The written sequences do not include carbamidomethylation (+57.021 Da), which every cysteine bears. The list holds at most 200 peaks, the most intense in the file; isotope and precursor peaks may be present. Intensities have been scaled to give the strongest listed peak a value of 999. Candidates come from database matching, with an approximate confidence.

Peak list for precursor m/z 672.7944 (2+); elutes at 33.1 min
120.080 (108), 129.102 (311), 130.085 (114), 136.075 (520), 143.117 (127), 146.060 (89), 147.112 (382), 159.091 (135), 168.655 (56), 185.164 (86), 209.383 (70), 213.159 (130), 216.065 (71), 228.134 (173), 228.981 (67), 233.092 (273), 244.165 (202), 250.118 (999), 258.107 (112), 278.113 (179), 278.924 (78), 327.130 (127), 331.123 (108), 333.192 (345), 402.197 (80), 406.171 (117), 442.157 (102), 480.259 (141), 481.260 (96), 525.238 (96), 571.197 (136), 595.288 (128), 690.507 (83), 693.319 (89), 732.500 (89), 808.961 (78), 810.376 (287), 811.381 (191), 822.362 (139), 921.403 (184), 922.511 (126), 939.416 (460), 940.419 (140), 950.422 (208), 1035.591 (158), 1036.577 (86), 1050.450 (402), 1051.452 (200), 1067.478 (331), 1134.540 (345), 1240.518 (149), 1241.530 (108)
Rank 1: NYQESQDFWK, firm, 99%
Mods: none
Error: -3.0 ppm
Bond coverage: 7 of 9
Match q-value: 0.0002
Protein: DUF3810 domain-containing protein (Fjoh_2397, A5FHA1)
Measured neutral mass: 1343.574 Da
Stretches of unproven order: N1-Y2, S5-Q6
Ion assignments:
147.112	y1
333.192	y2
480.259	y3
595.288	y4
810.376	y6
939.416	y7
1067.478	y8
278.113	b2
406.171	b3
129.102	y1-H2O
130.085	y1-NH3
921.403	y7-H2O
1050.450	y8-NH3
525.238	y8-H2O++
250.118	a2
258.107	internal QE
331.123	internal SQD
120.080	Imm-F
136.075	Imm-Y
159.091	Imm-W
481.260	y3 13C
811.381	y6 13C
940.419	y7 13C
1051.452	y8-NH3 13C

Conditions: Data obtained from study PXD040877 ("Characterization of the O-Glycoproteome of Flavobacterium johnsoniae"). The sample was prepared from Flavobacterium johnsoniae UW101. Conditions of this sample: strain: UW101; extract: SDS-PAGE gel bands, trypsin digest. The proteins were cleaved with trypsin. The experiment used Orbitrap Fusion Lumos as its mass spectrometer.